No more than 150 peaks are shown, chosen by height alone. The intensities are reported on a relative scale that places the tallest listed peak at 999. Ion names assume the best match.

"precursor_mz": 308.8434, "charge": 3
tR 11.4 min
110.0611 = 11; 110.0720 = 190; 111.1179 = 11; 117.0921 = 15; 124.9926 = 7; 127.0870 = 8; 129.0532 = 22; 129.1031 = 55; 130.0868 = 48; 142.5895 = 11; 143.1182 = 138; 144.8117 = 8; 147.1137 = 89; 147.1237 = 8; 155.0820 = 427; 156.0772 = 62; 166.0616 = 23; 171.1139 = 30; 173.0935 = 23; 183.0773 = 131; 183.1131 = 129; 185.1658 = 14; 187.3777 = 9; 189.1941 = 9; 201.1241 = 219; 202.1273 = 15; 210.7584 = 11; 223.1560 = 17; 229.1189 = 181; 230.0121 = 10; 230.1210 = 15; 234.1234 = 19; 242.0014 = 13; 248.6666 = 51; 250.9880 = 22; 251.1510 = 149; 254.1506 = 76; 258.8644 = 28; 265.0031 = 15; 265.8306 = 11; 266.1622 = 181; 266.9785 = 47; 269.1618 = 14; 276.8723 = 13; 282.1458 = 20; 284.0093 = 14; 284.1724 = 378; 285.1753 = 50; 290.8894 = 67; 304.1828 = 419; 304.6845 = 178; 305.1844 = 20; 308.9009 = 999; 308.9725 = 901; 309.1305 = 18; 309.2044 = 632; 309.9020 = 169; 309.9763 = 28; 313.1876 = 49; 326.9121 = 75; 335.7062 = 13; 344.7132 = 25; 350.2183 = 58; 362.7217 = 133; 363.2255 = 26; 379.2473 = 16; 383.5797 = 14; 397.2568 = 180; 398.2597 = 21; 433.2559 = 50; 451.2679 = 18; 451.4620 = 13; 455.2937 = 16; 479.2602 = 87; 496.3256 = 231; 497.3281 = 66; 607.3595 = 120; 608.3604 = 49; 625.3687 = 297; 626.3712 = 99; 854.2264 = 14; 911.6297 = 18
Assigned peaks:
- y1 +K, 147.1137
- y2 +H, 284.1724
- y2++, 142.5895
- y3 +I, 397.2568
- y4 +V, 496.3256
- y4++, 248.6666
- y5 +E, 625.3687
- y5++, 313.1876
- y6++ +V, 362.7217
- y7+++ +A, 265.8306
- y1-H2O, 129.1031
- y1-NH3, 130.0868
- y2-H2O, 266.1622
- y3-H2O, 379.2473
- y5-H2O, 607.3595
- y5-H2O++, 304.1828
- b2-H2O, 183.0773
- b3-H2O, 282.1458
- a2, 173.0935
- internal AV-CO, 143.1182
- internal AV, 171.1139
- internal VE-CO, 201.1241
- internal IH-CO, 223.1560
- internal VE, 229.1189
- internal IH, 251.1510
- internal VIH, 350.2183
- internal EVIH, 479.2602
- Imm-H, 110.0720
- internal VE-CO 13C, 202.1273
- internal VE 13C, 230.1210
- y2 13C, 285.1753
- y5-H2O++ 13C, 304.6845
- y5-H2O++ 13C2, 305.1844
- y6++ 13C, 363.2255
- y3 13C, 398.2597
- y4 13C, 497.3281
- y5-H2O 13C, 608.3604
- y5 13C, 626.3712
Candidate peptides: {"EAVEVIHK": "confident, 99%"}
Calculated mass: 923.5076 Da
Intensity explained: 50%
Bonds covered: 7 of 7
Order taken from the database: none

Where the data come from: Species sampled: Homo sapiens. Fragmentation = HCD.